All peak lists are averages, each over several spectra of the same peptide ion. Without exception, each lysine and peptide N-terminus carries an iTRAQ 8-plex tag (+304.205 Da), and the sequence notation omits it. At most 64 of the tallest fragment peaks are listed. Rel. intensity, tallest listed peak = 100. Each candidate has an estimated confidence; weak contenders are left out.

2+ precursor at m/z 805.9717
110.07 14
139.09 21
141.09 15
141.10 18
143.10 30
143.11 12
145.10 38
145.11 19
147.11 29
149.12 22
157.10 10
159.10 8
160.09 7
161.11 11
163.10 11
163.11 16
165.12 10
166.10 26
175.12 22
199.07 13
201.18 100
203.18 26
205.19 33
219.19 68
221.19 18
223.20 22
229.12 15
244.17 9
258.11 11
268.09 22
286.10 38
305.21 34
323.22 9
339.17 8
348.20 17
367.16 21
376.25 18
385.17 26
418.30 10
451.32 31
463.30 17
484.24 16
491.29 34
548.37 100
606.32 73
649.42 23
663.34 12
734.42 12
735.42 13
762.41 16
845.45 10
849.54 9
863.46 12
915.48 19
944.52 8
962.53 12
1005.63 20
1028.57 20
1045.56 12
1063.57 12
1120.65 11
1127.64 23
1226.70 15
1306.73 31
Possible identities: {"WN[+0.9840]GVTVTPK": 0.99}
Species: Escherichia coli
Explained peaks:
y(2): 548.37
b(2): 606.32
tag ion: 305.21
b(1): 491.29
y(1): 451.32
y(3): 649.42
y(7): 1005.63
a(1): 463.30
b(4): 762.41
b(7)-H2O: 1045.56
b(3): 663.34
a(4): 734.42
b(5): 863.46
b(7): 1063.57
b(6): 962.53
y(8): 1120.65
b(5)-H2O: 845.45
y(5): 849.54
b(6)-H2O: 944.52

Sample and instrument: Organism: Escherichia coli. The fragments were produced by HCD.